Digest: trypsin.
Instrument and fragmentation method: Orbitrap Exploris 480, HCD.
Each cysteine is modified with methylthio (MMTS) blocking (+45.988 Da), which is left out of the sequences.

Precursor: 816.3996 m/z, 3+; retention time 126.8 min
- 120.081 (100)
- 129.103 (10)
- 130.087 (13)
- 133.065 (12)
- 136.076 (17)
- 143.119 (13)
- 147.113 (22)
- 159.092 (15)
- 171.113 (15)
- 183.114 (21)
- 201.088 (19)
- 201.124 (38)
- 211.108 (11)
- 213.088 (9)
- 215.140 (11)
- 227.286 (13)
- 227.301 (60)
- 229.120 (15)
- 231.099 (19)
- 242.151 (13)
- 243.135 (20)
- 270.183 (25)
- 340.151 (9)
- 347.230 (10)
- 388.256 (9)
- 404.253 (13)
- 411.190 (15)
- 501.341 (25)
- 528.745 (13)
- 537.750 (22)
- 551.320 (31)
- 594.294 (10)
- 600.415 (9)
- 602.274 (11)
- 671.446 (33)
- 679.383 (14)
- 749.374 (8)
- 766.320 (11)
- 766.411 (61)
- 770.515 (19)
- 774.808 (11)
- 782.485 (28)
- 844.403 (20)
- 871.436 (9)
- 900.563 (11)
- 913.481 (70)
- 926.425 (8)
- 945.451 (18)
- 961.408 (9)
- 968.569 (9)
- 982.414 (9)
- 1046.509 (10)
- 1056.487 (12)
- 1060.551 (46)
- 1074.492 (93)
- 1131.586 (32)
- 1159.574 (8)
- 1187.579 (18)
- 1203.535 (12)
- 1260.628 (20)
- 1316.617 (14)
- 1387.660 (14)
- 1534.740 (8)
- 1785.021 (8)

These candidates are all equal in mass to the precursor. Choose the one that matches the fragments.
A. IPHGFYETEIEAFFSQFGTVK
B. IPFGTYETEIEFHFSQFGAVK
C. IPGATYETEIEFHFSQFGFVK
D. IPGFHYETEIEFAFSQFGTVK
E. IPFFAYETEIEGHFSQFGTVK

Candidate A: IPHGFYETEIEAFFSQFGTVK. b and y ions matched to peaks: 19 for A, 1 for B, 1 for C, 17 for D and 8 for E.

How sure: 99%
Peak identities: y1 at 147.113; y3 at 347.230; y4 at 404.253; y5 at 551.320; y6 at 679.383; y7 at 766.411; y8 at 913.481; y9 at 1060.551; y10 at 1131.586; y11 at 1260.628; b7 at 844.403; b8 at 945.451; b9 at 1074.492; b9++ at 537.750; b10 at 1187.579; b10++ at 594.294; b11 at 1316.617; b12 at 1387.660; b13 at 1534.740; y1-H2O at 129.103; y1-NH3 at 130.087; b9-H2O at 1056.487; b9-H2O++ at 528.745; internal-TV-H2O at 183.114; internal-EA at 201.088; internal-TV at 201.124; internal-ET-H2O at 213.088; internal-EI-CO at 215.140; internal-ET at 231.099; internal-EI at 243.135; internal-PHGFY at 602.274; imm(F) at 120.081; imm(Y) at 136.076